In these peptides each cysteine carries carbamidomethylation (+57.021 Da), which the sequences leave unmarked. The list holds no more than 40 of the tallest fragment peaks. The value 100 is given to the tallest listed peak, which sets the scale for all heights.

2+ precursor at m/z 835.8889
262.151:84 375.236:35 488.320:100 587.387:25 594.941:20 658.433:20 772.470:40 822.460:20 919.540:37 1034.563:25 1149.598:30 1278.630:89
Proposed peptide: SASM[+15.9949]EDDFNAVLLSR
Posterior probability: 0.99
Modified residues: oxidation on M4
Monoisotopic mass: 1669.7618 Da
Precursor error: +0.9 ppm
Bonds covered: 10 of 14
Precursor neutral mass: 1669.763 Da
Labelled peaks:
262.15 y2
375.24 y3
488.32 y4
587.39 y5
658.43 y6
772.47 y7
919.54 y8
1034.56 y9
1149.60 y10
1278.63 y11

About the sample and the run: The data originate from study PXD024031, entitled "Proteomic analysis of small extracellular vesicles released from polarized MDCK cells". Species: Canis lupus familiaris. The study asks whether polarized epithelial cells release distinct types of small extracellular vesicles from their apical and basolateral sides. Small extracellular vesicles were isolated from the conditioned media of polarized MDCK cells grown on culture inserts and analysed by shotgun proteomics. Recorded for this sample: strain: MDCK; material: small extracellular vesicles (100,000 g pellet) from conditioned medium; medium: culture medium without fetal bovine serum. The protease here was trypsin. Spectra from Q Exactive.